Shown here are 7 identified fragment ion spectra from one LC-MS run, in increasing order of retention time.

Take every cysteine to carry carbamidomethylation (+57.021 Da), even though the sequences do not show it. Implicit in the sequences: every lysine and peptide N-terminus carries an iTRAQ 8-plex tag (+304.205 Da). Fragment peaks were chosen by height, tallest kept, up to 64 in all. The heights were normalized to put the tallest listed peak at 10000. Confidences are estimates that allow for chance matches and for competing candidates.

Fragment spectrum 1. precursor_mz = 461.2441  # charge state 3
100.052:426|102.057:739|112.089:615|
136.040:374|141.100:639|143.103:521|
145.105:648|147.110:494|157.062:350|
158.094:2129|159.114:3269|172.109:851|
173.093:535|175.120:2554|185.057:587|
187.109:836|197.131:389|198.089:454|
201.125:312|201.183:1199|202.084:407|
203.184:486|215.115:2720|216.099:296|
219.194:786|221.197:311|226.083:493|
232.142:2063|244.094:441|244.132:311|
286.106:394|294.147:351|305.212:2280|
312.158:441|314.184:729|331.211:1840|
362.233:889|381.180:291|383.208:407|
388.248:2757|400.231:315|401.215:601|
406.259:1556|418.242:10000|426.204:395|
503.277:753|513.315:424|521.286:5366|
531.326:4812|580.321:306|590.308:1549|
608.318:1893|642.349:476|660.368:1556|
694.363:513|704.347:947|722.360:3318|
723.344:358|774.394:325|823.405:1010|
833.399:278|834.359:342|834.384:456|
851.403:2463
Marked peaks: 158.094 [y1-17] | 159.114 [int SV-28] | 175.120 [y1] | 187.109 [int SV] | 201.125 [int IS] | 202.084 [int SN] | 215.115 [y2-17] | 216.099 [int NE-28] | 226.083 [int NE-18] | 232.142 [y2] | 244.094 [int NE] | 244.132 [int SVG] | 305.212 [tag ion] | 314.184 [y3-17] | 331.211 [y3] | 400.231 [y4-18] | 401.215 [y4-17] | 406.259 [b1] | 418.242 [y4] | 503.277 [b2-18] | 513.315 [y5-18] | 521.286 [b2] | 531.326 [y5] | 580.321 [a3] | 590.308 [b3-18] | 608.318 [b3] | 642.349 [y6-18] | 660.368 [y6] | 694.363 [a4] | 704.347 [b4-18] | 722.360 [b4] | 823.405 [a5] | 833.399 [b5-18] | 834.384 [b5-17] | 851.403 [b5]
Interpretation: TDSNEISVGR
Confidence in the match: 0.99
Precursor mass error: -3.4 ppm | Taxon: Arachis hypogaea

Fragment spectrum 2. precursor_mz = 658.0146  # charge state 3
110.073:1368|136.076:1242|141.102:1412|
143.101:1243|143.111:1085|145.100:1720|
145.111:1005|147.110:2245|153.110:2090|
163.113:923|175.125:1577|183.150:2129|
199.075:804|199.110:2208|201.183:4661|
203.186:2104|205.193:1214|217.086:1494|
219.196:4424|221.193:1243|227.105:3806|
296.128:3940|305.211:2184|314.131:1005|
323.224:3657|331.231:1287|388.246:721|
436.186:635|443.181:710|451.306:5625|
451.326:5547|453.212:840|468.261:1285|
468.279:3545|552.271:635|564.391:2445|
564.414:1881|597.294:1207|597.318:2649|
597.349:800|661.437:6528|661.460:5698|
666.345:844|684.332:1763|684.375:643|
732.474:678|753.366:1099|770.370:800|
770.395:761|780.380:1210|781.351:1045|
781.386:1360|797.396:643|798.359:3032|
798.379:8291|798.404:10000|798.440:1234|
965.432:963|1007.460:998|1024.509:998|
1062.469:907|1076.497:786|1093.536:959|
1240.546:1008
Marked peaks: 136.076 [imm(Y)] | 331.231 [y3^2] | 443.181 [int PESE] | 451.326 [y1] | 468.279 [b1] | 564.414 [y2] | 597.318 [b2] | 661.460 [y3] | 666.345 [b3-18] | 780.380 [b4-18] | 781.386 [b4-17] | 798.404 [b4] | 1007.460 [b6-17] | 1024.509 [b6] | 1093.536 [b7-18] | 1240.546 [b8]
Interpretation: YESNPESEAPLK
Confidence in the match: 0.99
Precursor mass error: -9.7 ppm

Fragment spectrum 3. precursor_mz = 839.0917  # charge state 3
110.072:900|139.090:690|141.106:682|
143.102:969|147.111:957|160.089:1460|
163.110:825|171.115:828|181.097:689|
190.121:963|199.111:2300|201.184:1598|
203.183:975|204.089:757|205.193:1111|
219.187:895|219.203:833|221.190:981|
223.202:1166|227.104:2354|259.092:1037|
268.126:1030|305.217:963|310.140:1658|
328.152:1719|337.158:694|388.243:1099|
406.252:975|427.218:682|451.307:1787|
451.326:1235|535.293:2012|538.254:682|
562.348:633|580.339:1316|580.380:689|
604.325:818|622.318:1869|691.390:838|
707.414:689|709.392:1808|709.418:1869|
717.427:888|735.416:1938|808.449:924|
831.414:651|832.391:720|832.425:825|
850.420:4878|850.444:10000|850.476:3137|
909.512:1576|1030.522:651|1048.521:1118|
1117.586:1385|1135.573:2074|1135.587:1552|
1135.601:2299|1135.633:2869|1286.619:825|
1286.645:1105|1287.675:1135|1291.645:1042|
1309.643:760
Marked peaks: 310.140 [int PET-18] | 328.152 [int PET] | 427.218 [int LDPT] | 451.326 [y1] | 535.293 [b2] | 562.348 [y2-18] | 604.325 [b3-18] | 691.390 [y3-18] | 709.392 [y3] | 735.416 [b4] | 832.425 [b5-18] | 850.444 [b5] | 909.512 [y5] | 1030.522 [b7-18] | 1117.586 [b8-18] | 1135.573 [b8] | 1135.601 [y7] | 1291.645 [b10-18] | 1309.643 [b10]
Interpretation: TESLDPTSSSAPETVEEK
Confidence in the match: 0.99
Precursor mass error: -10.6 ppm | Taxon: Arachis hypogaea

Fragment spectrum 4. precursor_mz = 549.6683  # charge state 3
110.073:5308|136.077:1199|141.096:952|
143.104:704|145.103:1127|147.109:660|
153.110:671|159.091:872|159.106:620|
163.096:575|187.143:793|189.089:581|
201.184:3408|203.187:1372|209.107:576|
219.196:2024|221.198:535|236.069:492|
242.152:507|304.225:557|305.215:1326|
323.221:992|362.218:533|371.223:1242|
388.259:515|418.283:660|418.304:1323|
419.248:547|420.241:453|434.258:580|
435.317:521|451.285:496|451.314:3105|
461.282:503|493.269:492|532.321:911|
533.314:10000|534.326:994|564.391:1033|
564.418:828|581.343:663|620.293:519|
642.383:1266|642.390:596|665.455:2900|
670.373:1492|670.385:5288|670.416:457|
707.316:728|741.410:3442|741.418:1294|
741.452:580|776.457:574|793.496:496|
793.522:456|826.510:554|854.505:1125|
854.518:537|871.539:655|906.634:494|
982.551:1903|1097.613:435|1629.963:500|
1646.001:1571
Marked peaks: 110.073 [imm(H)] | 388.259 [y4-18^2] | 418.304 [b1] | 451.314 [y1] | 533.314 [b2] | 642.390 [a3] | 665.455 [y3] | 670.385 [b3] | 741.418 [b4] | 793.496 [y4] | 826.510 [a5] | 854.505 [b5] | 982.551 [b6]
Interpretation: IDHALQTIK
Confidence in the match: 0.99
Precursor mass error: -8.8 ppm

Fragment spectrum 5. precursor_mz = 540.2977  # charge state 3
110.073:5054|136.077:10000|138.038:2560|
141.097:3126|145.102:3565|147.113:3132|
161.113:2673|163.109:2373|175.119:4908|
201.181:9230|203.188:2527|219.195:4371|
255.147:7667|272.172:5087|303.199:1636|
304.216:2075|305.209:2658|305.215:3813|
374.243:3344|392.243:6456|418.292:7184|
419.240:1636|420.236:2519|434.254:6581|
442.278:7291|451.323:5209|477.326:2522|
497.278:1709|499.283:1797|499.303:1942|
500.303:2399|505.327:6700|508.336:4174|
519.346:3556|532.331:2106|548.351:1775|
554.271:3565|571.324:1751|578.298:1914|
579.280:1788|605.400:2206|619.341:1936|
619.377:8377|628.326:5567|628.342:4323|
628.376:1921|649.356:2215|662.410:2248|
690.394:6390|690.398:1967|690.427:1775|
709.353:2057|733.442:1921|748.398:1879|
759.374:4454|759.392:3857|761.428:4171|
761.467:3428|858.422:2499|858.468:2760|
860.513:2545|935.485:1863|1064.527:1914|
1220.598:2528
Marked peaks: 175.119 [y1] | 255.147 [y2-17] | 272.172 [y2] | 305.215 [tag ion] | 392.243 [b1] | 442.278 [y4] | 477.326 [a2] | 505.327 [b2] | 571.324 [y5] | 619.377 [b3] | 628.342 [y6] | 690.398 [b4] | 759.374 [y7] | 860.513 [b6]
Interpretation: SLNAAVMGEGLPR
Confidence in the match: 0.99
Precursor mass error: -6.3 ppm | Taxon: Arachis hypogaea

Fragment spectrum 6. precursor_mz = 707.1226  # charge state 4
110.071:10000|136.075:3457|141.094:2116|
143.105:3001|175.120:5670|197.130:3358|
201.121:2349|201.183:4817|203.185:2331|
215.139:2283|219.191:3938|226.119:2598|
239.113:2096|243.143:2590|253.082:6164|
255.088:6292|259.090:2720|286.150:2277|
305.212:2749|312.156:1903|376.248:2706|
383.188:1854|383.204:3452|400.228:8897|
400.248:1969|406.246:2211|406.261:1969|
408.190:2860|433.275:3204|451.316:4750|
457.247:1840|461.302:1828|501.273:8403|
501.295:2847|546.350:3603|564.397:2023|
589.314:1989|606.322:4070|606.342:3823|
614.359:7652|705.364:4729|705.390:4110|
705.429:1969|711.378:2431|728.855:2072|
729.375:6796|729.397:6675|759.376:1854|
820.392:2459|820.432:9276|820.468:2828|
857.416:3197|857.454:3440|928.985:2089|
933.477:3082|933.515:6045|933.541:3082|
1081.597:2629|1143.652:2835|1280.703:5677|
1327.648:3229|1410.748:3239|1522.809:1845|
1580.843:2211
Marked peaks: 110.071 [imm(H)] | 175.120 [y1] | 286.150 [y2-17] | 305.212 [tag ion] | 383.204 [y3-17] | 400.228 [y3] | 406.261 [b1] | 501.273 [y4] | 606.342 [b3] | 614.359 [y5] | 705.390 [b10^2] | 711.378 [y6-18] | 729.397 [y6] | 820.432 [b5] | 857.454 [y7] | 933.515 [b6] | 1143.652 [b8] | 1280.703 [b9]
Interpretation: TAEVDLPLHEIGFELQDLTPQR
Confidence in the match: 0.99
Precursor mass error: -10.6 ppm

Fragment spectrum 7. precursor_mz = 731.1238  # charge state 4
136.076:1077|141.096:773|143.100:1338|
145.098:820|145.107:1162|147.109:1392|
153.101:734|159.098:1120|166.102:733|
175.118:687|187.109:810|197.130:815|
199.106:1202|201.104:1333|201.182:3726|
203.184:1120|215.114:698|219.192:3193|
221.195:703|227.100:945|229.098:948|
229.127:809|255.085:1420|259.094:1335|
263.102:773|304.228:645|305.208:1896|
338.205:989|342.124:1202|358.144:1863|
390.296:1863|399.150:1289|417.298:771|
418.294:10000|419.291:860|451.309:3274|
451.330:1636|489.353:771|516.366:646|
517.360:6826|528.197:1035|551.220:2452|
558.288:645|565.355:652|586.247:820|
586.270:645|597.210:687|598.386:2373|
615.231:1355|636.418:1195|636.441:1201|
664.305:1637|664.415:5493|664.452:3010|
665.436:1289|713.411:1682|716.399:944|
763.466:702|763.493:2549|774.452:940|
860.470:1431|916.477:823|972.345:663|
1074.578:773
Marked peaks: 305.208 [tag ion] | 390.296 [a1] | 399.150 [int PEDG] | 418.294 [b1] | 451.309 [y1] | 517.360 [b2] | 586.247 [int PMELD] | 598.386 [y2] | 636.441 [a3] | 713.411 [y3] | 763.493 [b4] | 860.470 [y4] | 1074.578 [y6]
Interpretation: LVFVPEDGESPMELDVFDFK
Confidence in the match: 0.90
Precursor mass error: -12.6 ppm | Taxon: Arachis hypogaea

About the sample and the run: Material from Arachis hypogaea was analysed. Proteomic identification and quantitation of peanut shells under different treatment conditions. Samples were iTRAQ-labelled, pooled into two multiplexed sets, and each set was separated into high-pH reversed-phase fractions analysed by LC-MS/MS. Sample details: run type: fraction series; material: shell; extract: high-pH reversed-phase peptide fraction; itraq channels: mixed treatment conditions. The peptides result from digestion with trypsin. Acquisition was done on TripleTOF 5600.